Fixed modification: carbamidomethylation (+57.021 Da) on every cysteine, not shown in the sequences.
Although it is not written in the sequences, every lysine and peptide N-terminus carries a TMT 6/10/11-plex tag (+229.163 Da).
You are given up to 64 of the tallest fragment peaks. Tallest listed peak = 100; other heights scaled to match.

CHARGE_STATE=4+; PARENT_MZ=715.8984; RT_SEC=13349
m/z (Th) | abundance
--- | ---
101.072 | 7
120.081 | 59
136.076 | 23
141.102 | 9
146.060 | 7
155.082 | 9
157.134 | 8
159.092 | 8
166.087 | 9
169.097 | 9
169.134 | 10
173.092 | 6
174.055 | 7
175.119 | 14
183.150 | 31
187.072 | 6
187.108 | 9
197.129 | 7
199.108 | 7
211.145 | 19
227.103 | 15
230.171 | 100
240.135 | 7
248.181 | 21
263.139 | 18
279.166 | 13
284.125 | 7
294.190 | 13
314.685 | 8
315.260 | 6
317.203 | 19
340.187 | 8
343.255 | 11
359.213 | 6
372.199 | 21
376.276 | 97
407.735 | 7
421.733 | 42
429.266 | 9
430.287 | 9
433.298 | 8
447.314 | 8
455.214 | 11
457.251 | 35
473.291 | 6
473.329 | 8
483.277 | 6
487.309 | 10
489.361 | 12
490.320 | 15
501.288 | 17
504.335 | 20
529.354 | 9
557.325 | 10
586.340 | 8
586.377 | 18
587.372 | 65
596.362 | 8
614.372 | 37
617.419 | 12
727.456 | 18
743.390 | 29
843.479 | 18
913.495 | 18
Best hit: GAAQADVALLMVPADGNFTTAIQK
Confidence: fairly confident, 90%
Elemental formula: C121[13C]8H212N30[15N]2O38S; Theoretical neutral mass: 2859.5570 Da; Bonds covered: 7 of 23; Termini: one end was not made by the enzyme
Peak assignments:
- immonium Q, 101.072
- immonium F, 120.081
- tag ion, 230.171
- PAD internal, 284.125
- y1, 376.276
- b3, 429.266
- y2-NH3, 487.309
- y2, 504.335
- b4, 557.325
- y3, 617.419
- b6, 743.390
- b8, 913.495

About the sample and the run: Derived from Emiliania huxleyi. The protein sample was treated with trypsin for digestion. MS/MS on Q Exactive HF, fragmentation by HCD.